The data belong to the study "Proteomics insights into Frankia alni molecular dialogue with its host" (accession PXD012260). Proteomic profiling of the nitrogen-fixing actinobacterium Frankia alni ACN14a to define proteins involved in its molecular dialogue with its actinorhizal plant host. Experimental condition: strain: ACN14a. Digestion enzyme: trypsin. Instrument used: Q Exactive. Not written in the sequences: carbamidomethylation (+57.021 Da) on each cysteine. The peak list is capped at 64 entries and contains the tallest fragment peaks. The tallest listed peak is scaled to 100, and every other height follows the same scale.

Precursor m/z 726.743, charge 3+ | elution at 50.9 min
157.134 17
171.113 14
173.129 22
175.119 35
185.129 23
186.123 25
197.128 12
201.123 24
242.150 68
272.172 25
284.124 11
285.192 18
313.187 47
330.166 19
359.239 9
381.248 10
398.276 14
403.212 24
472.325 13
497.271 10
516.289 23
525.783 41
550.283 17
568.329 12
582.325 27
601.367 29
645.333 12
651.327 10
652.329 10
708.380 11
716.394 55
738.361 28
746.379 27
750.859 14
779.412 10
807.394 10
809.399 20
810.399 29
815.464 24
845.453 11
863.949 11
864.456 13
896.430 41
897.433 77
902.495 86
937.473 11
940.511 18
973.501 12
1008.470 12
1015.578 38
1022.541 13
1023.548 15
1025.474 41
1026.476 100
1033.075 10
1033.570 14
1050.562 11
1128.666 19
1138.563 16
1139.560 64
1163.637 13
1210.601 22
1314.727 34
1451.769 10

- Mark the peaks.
  175.119 y1 +R, 359.239 y3 +IA, 472.325 y4 +I, 601.367 y5 +E, 716.394 y6 +D, 815.464 y7 +V, 902.495 y8 +S, 1015.578 y9 +L, 1128.666 y10 +L, 1314.727 y12 +GE, 940.511 y17(2+), 1033.075 y19(2+) +GK, 171.113 b2 +LG, 1050.562 b10, 525.783 b10(2+), 1163.637 b11 +L, 582.325 b11(2+), 497.271 b5-H2O, 330.166 int. SEL, 1033.570 y19(2+) M+1

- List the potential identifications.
  LGKSELVHGELLSVDEIIAR (confident)

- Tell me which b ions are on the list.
  b2, b10 and b11.